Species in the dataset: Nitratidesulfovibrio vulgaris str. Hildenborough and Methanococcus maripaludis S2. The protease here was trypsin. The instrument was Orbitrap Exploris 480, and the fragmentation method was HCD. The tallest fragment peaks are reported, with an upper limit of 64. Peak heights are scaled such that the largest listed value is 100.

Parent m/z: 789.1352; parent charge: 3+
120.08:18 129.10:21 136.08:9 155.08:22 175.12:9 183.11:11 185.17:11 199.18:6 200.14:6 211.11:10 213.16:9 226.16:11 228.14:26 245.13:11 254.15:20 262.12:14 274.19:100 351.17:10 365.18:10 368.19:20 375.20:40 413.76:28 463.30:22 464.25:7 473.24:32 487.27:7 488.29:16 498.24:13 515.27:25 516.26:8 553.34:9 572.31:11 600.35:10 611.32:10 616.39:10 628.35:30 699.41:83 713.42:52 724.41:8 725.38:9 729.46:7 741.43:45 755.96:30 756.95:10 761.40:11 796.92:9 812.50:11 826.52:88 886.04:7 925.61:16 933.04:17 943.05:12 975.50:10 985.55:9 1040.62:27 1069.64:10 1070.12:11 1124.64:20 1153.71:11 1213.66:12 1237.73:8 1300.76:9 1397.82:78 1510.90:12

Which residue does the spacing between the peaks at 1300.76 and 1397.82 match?
The spacing of 97.06 matches proline (P), whose residue mass is 97.05.

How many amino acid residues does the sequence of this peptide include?
The peptide has 21 residues.

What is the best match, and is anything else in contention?
LNPGVNFIIPFIDVPIKVDVR - firm, 99%

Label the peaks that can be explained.
y1 175.12, y2 274.19, y4 488.29, y5 616.39, y6 729.46, y7 826.52, y7²⁺ 413.76, y8²⁺ 463.30, y9 1040.62, y10 1153.71, y11 1300.76, y12 1397.82, y12²⁺ 699.41, y13 1510.90, y13²⁺ 755.96, y14²⁺ 812.50, y15²⁺ 886.04, y16²⁺ 943.05, y19²⁺ 1069.64, y19³⁺ 713.42, b2 228.14, b2-NH3 211.11, b4-NH3 365.18, b5-NH3 464.25, a2 200.14, internal PG 155.08, internal PF 245.13, internal PGV 254.15, internal NF 262.12, internal NPGV 368.19, internal NFI 375.20, internal PFID 473.24, internal PGVNF 515.27, internal PIKVD 553.34, internal PFIDV 572.31, internal PGVNFI 628.35, F immonium 120.08